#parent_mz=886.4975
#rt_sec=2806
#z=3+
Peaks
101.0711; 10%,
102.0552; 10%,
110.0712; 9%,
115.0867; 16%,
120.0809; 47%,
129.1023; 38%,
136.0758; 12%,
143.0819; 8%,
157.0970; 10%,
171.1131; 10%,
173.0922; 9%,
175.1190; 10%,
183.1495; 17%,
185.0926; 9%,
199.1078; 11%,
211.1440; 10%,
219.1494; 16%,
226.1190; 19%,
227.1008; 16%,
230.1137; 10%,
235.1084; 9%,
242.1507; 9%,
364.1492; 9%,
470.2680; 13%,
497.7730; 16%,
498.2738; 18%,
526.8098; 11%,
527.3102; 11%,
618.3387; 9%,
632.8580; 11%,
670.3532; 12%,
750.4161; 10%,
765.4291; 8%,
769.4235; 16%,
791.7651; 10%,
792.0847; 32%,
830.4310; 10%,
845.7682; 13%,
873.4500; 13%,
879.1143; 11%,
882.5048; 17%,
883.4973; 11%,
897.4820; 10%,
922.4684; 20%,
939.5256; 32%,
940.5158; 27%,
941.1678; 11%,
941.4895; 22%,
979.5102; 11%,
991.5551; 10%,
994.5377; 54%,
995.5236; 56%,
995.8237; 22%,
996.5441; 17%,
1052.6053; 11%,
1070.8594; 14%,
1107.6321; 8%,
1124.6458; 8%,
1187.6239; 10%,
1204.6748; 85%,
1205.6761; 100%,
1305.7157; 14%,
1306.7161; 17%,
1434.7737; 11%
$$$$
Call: AAEGKNVVLGLATGATPLPFYAELVR (confidence 99%)
PTMs: none; Elemental formula: C122H197N31O35; Matched intensity: 51%; Bond coverage: 13 of 25; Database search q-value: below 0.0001; Taxon: Akkermansia muciniphila; Precursor neutral mass: 2656.471 Da
Peak annotations: 175.1190 -> y1, 750.4161 -> y6, 897.4820 -> y7, 994.5377 -> y8, 497.7730 -> y8^2, 1107.6321 -> y9, 1204.6748 -> y10, 1305.7157 -> y11, 143.0819 -> b2, 670.3532 -> b7, 769.4235 -> b8, 882.5048 -> b9, 939.5256 -> b10, 470.2680 -> b10^2, 1052.6053 -> b11, 526.8098 -> b11^2, 115.0867 -> a2, 230.1137 -> ATG internal, 242.1507 -> GLA internal, 364.1492 -> YAE internal, 102.0552 -> E immonium, 120.0809 -> F immonium, 136.0758 -> Y immonium, 498.2738 -> y8^2 13C, 527.3102 -> b11^2 13C, 1205.6761 -> y10 13C, 1306.7161 -> y11 13C

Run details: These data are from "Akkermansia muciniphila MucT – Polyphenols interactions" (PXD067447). This sample is of Akkermansia muciniphila ATCC BAA-835 origin. The sample: strain: MucT (ATCC BAA-835); material: cells; medium: basal medium; treatment: vehicle control; time: 12 h. The digestion used trypsin. How were the spectra acquired? On Orbitrap Exploris 480, using HCD.